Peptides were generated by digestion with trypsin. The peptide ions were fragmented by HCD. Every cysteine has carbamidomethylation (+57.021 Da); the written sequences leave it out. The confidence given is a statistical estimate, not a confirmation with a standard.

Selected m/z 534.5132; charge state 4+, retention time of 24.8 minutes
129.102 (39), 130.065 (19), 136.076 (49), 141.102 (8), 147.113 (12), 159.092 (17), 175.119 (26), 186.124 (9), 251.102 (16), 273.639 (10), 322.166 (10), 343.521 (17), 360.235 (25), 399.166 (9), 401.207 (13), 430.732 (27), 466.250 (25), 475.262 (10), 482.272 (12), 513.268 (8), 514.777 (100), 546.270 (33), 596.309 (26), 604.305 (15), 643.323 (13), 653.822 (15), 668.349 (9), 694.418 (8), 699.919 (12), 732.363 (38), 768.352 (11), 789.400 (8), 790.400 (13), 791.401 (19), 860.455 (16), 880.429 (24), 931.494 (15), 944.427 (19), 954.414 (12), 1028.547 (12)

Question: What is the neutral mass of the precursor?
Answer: Result 2134.024 Da; calc: (m/z − 1.00728) × 4.

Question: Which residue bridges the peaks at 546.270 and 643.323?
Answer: Gap of 97.053 observed, consistent with residue mass 97.053 for proline (P).

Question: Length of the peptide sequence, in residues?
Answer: A total of 17 residues.

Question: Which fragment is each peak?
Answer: 175.119 = y1 | 360.235 = y3 | 475.262 = y4 | 159.092 = y4^3 | 604.305 = y5 | 732.363 = y6 | 860.455 = y7 | 430.732 = y7^2 | 931.494 = y8 | 466.250 = y8^2 | 1028.547 = y9 | 514.777 = y9^2 | 343.521 = y9^3 | 596.309 = y10^2 | 653.822 = y11^2 | 546.270 = b4 | 273.639 = b4^2 | 643.323 = b5 | 322.166 = b5^2 | 944.427 = b7 | 482.272 = b4-64 | 880.429 = b7-64 | 186.124 = internal KG | 399.166 = internal PWD | 136.076 = imm. Y

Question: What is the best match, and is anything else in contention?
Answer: IRM[Oxidation]EPWDYPAKQEDKGR
Match probability: 99%